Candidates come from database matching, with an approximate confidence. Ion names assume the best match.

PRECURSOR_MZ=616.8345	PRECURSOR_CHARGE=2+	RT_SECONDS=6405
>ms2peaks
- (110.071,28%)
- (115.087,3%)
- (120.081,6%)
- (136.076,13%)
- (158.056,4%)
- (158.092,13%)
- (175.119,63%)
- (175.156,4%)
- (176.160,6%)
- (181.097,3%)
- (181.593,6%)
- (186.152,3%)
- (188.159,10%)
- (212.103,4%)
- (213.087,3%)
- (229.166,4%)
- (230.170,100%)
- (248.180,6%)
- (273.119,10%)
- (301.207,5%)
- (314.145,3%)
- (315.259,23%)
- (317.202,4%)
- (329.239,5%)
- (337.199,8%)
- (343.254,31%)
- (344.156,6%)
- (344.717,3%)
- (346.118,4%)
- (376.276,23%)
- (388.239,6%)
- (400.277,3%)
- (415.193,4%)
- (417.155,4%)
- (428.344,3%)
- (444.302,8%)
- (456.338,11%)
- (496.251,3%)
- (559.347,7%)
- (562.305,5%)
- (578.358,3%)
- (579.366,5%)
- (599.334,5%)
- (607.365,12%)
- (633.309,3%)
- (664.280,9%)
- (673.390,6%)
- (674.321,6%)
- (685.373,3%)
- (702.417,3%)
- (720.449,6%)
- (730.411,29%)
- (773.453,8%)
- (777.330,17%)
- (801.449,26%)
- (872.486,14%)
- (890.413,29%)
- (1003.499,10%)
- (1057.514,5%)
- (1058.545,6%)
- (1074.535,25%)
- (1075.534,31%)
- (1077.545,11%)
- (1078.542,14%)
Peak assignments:
175.119,y1
674.321,y8
777.330,y9
890.413,y10
343.254,b1
456.338,b2
559.347,b3
673.390,b5
730.411,b6
801.449,b7
872.486,b8
1058.545,b10
158.092,y1-NH3
273.119,y2-NH3
344.156,y3-NH3
415.193,y4-NH3
315.259,a1
428.344,a2
702.417,a6
773.453,a7
230.170,intact tag
Top candidate: (+229.16)-LLCGGGAAADR [99%]
Mods: a TMT 6/10/11-plex tag on the N-terminus
Molecular formula: C48[13C]4H90N15[15N]O16S
Bond coverage: 8 of 10
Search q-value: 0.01

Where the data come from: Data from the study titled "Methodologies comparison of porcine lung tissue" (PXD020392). In terms of species, the sample is from Sus scrofa domesticus. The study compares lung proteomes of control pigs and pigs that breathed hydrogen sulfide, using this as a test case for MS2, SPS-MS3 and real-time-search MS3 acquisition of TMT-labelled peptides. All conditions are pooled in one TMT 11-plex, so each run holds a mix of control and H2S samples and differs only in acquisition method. The sample: material: lung tissue; tmt mix: control and hydrogen sulfide inhalation lung samples; fraction: fraction 4. Protease for the digest: trypsin. Spectra were acquired by HCD fragmentation; the instrument was Orbitrap Fusion Lumos.